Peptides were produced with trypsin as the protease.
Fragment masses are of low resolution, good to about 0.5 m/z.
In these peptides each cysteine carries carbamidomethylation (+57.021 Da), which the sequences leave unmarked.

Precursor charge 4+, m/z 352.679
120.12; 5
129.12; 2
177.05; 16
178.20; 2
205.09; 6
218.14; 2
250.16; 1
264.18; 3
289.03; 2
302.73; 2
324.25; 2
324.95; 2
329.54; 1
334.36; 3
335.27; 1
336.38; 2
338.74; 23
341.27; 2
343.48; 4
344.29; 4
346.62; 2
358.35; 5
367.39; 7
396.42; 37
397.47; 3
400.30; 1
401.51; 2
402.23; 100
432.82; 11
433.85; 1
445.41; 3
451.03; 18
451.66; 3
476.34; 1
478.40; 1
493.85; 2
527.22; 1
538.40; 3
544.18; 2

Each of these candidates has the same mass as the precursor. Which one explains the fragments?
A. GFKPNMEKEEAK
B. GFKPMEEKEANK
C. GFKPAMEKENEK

Best fit: A

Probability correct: 99%
Ion assignments:
y2: 218.14
y6++: 367.39
y7++: 432.82
y9++: 538.40
y11+++: 451.03
b2: 205.09
a2: 177.05
y10+++ or a4: 402.23
immonium F: 120.12